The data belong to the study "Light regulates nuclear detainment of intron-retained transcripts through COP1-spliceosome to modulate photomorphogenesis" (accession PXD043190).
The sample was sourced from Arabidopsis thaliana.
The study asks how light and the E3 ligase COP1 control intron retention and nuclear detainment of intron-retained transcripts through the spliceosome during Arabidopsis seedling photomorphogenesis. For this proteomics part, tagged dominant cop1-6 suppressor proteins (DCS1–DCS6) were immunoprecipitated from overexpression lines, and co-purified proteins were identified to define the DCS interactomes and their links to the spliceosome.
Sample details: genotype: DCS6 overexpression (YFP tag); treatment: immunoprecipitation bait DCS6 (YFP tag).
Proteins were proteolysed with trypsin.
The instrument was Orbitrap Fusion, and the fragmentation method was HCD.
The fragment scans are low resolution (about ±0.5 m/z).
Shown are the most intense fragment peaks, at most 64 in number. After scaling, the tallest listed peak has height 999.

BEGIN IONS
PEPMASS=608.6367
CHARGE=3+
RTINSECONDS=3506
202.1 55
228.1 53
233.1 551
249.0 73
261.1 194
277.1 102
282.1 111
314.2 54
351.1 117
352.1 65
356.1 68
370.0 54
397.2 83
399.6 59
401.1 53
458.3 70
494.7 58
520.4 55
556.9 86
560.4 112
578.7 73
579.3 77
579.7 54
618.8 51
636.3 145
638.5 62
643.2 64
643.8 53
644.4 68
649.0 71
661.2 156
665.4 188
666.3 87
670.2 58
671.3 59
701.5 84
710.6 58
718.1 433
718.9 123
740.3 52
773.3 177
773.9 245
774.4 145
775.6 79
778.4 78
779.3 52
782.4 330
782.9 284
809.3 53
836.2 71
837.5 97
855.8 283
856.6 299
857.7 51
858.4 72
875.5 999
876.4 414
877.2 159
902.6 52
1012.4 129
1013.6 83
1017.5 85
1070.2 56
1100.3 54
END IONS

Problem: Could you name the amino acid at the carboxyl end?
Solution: Lysine, i.e. K.

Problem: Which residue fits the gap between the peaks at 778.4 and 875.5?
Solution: Here the gap is 97.1, a match for proline (P) with its residue mass of 97.1.

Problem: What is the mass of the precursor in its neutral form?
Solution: It is 1822.888 Da, since (m/z − 1.00728) × 3 gives that value.

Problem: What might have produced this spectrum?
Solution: IFEYDSGHPLGSGIGFK
Estimated confidence: very strong, 99%

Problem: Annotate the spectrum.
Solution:
ion	m/z
a2	233.1
b2	261.1
y2-17 or b4^2	277.1
y3	351.1
y12^2	578.7
y13^2	636.3
b12-18^2	643.2
y7	665.4
y7 isotope	666.3
y14^2	718.1
y15-18^2	773.3
y8	778.4
y15^2	782.4
y16^2	855.8
y9-17	858.4
y9	875.5
y9 isotope	876.4
y10	1012.4
y10 isotope	1013.6